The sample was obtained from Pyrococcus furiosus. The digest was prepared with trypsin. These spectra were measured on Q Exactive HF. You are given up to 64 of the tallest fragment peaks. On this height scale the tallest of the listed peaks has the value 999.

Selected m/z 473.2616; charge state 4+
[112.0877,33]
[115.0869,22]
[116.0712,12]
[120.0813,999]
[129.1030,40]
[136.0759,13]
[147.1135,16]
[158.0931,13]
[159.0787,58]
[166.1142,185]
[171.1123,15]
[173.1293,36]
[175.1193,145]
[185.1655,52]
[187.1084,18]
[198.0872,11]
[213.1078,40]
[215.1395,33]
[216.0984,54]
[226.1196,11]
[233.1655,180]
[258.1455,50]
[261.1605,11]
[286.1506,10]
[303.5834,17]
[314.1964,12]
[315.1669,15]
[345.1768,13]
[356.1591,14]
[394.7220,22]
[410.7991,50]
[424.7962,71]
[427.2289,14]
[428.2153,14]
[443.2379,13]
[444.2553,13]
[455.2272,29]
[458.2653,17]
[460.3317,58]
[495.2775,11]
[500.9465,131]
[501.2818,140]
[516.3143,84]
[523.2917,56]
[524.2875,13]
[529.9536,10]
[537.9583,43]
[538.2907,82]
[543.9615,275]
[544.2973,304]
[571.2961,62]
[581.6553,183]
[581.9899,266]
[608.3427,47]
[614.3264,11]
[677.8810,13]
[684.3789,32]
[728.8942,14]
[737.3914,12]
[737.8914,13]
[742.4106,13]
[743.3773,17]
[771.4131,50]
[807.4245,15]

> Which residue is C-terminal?
R, that is, arginine.

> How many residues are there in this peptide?
Length: 16 residues.

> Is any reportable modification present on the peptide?
None.

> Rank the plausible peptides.
FLEERGLGTVSLQERR, high

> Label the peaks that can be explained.
112.0877 -> immonium R-NH3, 120.0813 -> immonium F, 158.0931 -> y1-NH3, 166.1142 -> y2 2+, 171.1123 -> internal GL, 175.1193 -> y1, 187.1084 -> internal VS, 233.1655 -> a2, 258.1455 -> internal GTV, 261.1605 -> b2, 286.1506 -> y4-NH3 2+, 314.1964 -> y2-NH3, 345.1768 -> internal GTVS, 394.7220 -> y6 2+, 443.2379 -> y3-NH3, 444.2553 -> y7 2+, 500.9465 -> y13 3+, 501.2818 -> y13 3+ 13C, 523.2917 -> y9 2+, 543.9615 -> y14 3+, 544.2973 -> y14 3+ 13C, 571.2961 -> y4-NH3, 581.6553 -> y15 3+, 581.9899 -> y15 3+ 13C, 608.3427 -> y11 2+, 677.8810 -> y12-NH3 2+, 684.3789 -> y5-NH3, 742.4106 -> y13-NH3 2+, 771.4131 -> y6-NH3

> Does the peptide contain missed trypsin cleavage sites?
n = 2; after R5 and R15.

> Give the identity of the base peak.
Ion: immonium F. m/z: 120.0813. Corresponds to the immonium ion of phenylalanine.

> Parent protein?
DNA-directed RNA polymerase subunit beta (PF1564, Q8U0M3), residues 816 to 831.

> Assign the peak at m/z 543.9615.
The peak at m/z 543.9615 is assigned to y14 3+, which represents the last 14 residues (EERGLGTVSLQERR), charge 3+.